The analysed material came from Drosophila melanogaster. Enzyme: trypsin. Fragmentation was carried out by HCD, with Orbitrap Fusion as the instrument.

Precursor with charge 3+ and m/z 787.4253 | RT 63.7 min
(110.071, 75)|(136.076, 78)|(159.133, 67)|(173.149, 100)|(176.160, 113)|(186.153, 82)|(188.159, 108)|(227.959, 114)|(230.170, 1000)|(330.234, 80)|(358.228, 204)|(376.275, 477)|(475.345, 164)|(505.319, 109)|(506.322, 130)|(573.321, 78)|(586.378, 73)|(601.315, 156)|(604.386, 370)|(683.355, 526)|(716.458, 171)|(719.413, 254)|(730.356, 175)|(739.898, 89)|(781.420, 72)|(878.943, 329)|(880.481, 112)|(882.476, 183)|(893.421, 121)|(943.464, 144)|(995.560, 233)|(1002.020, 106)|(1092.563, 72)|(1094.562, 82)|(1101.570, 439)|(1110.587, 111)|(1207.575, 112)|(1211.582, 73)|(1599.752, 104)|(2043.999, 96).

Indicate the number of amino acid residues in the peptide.
13 residues long.

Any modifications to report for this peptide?
Yes, list a TMT 6/10/11-plex tag on the N-terminus, a TMT 6/10/11-plex tag on K6 and a TMT 6/10/11-plex tag on K13.

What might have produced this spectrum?
[+229.1629]-QNEEYK[+229.1629]DLYDEVK[+229.1629] [99%]

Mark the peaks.
136.076,imm. Y
230.170,cleaved tag
330.234,a(1)
358.228,b(1)
376.275,y(1)
475.345,y(2)
573.321,a(3)
586.378,y(3)-H2O
601.315,b(3)
604.386,y(3)
683.355,b(7)²⁺
719.413,y(4)
730.356,b(4)
739.898,b(8)²⁺
781.420,precursor-H2O³⁺
878.943,b(10)²⁺
880.481,y(10)²⁺
882.476,y(5)
893.421,b(5)
943.464,b(11)²⁺
995.560,y(6)
1002.020,y(12)²⁺
1110.587,y(7)

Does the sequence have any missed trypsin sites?
No cut occurred after K6, so the count is 1.

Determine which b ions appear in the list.
b1, b3, b4, b5, b7, b8, b10 and b11.

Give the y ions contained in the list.
y1, y2, y3, y4, y5, y6, y7, y10 and y12.

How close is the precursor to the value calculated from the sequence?
The deviation from the calculated m/z of 787.4245 is +1.0 ppm.